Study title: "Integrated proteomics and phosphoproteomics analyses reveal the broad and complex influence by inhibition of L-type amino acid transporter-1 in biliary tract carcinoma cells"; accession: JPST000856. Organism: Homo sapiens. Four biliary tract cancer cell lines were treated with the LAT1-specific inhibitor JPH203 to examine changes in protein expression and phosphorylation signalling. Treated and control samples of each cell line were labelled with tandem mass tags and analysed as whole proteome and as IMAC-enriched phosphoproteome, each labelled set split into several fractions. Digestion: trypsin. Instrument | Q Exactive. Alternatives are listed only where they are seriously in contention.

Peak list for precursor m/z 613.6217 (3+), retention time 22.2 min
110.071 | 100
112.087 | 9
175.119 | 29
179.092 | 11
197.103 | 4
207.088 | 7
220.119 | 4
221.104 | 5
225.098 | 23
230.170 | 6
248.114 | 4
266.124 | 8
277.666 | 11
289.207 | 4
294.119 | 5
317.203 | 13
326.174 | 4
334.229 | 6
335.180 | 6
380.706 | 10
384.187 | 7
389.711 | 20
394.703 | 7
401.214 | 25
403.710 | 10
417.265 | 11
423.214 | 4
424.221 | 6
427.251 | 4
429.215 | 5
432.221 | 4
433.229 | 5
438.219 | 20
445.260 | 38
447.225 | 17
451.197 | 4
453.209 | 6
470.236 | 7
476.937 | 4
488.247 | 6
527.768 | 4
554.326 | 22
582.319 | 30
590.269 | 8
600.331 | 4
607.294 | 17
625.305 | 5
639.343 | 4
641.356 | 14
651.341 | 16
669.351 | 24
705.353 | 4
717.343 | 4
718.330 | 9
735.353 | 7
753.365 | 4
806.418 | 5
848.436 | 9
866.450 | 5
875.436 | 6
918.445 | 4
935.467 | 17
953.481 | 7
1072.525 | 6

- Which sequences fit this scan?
  (+229.16)-SQHSHS(+79.97)IQHSPER
Est. probability: 95%

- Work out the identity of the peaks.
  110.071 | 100 [imm H]
112.087 | 9 [imm R-NH3]
175.119 | 29 [y1]
179.092 | 11 [?]
197.103 | 4 [int HS-CO]
207.088 | 7 [int HS-H2O]
220.119 | 4 [?]
221.104 | 5 [?]
225.098 | 23 [int HS]
230.170 | 6 [tag ion]
248.114 | 4 [?]
266.124 | 8 [int QH]
277.666 | 11 [?]
289.207 | 4 [a1]
294.119 | 5 [?]
317.203 | 13 [b1]
326.174 | 4 [b4-H2O++]
334.229 | 6 [?]
335.180 | 6 [b4++]
380.706 | 10 [?]
384.187 | 7 [y3-NH3]
389.711 | 20 [?]
394.703 | 7 [b5-H2O++]
401.214 | 25 [y3]
403.710 | 10 [b5++]
417.265 | 11 [a2]
423.214 | 4 [?]
424.221 | 6 [?]
427.251 | 4 [b2-H2O]
429.215 | 5 [?]
432.221 | 4 [?]
433.229 | 5 [?]
438.219 | 20 [b6-H3PO4++]
445.260 | 38 [b2]
447.225 | 17 [?]
451.197 | 4 [int HSPE]
453.209 | 6 [?]
470.236 | 7 [y4-H2O]
476.937 | 4 [?]
488.247 | 6 [y4]
527.768 | 4 [?]
554.326 | 22 [a3]
582.319 | 30 [b3]
590.269 | 8 [?]
600.331 | 4 [?]
607.294 | 17 [y5-H2O]
625.305 | 5 [y5]
639.343 | 4 [?]
641.356 | 14 [a4]
651.341 | 16 [b4-H2O]
669.351 | 24 [b4]
705.353 | 4 [?]
717.343 | 4 [?]
718.330 | 9 [?]
735.353 | 7 [y6-H2O]
753.365 | 4 [y6]
806.418 | 5 [b5]
848.436 | 9 [y7-H2O]
866.450 | 5 [y7]
875.436 | 6 [b6-H3PO4]
918.445 | 4 [?]
935.467 | 17 [y8-H3PO4]
953.481 | 7 [?]
1072.525 | 6 [y9-H3PO4]

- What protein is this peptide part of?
  Bcl-2-associated transcription factor 1 (BCLAF1, Q9NYF8), residues 259 to 271.

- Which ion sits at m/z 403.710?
  What appears at m/z 403.710 is b5++, namely the first 5 residues (SQHSH), charge 2+.